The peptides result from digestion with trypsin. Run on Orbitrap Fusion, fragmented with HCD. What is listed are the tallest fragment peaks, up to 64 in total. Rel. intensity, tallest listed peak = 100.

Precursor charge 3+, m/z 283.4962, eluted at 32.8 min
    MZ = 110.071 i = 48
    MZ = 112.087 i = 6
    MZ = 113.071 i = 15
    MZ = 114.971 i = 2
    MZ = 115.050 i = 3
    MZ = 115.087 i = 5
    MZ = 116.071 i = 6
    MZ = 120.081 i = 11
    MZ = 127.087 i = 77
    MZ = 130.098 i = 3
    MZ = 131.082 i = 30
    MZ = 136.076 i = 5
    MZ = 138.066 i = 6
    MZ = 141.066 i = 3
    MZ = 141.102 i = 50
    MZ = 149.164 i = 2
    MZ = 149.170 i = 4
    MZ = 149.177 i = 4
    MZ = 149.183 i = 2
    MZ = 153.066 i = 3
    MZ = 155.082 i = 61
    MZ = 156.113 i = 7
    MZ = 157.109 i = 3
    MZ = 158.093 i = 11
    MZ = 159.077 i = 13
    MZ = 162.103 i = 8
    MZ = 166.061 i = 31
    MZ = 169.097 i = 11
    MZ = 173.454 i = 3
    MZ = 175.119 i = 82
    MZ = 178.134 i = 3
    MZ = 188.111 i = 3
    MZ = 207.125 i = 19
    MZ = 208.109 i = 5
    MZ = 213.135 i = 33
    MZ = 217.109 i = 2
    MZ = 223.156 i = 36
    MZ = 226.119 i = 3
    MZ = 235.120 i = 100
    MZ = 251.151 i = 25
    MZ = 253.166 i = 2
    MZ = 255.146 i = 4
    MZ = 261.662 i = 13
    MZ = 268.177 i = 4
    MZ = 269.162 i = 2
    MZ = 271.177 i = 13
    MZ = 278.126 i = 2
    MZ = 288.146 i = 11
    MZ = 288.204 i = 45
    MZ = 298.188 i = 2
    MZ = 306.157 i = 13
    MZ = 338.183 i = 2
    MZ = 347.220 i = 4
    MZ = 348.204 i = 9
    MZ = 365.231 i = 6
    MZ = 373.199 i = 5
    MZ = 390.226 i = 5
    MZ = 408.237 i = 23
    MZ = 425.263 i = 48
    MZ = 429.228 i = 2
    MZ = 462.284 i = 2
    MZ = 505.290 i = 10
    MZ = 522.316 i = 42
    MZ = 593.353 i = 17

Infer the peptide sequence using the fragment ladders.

The precursor at m/z 283.4962 with charge 3+ has a neutral mass of 847.467 Da.

Reading from the C-terminal end, the y series starts at water plus a proton (19.018):
y1 175.119: +156.101 = R
y2 288.204: +113.085 = L/I
y3 425.263: +137.059 = H
y4 522.316: +97.053 = P
y5 593.353: +71.037 = A
Delta mass, final y ion to intact peptide (MH+): 255.12 = an unread stretch

So far the sequence reads <255.12>APHLR, with masses in place of the unread parts. L is written for L/I.

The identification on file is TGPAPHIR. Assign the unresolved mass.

Gap 255.12 -> TGP (255.122)
The peptide's calculated mass is 847.466 Da.

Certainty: 0.99
Matched peaks:
ion	m/z
imm. H	110.071
imm. R-NH3	112.087
internal-GP-CO	127.087
a2	131.082
b2-H2O	141.066
internal-PA-CO	141.102
internal-GP	155.082
y1-H2O	157.109
y1-NH3	158.093
b2	159.077
internal-PA	169.097
y1	175.119
internal-PH-CO	207.125
y3 2+	213.135
internal-HI-CO	223.156
internal-GPA	226.119
internal-PH	235.120
internal-HI	251.151
y4 2+	261.662
y2-NH3	271.177
y2	288.204
internal-APH	306.157
internal-PHI	348.204
y3-NH3	408.237
y3	425.263
y4-NH3	505.290
y4	522.316
y5	593.353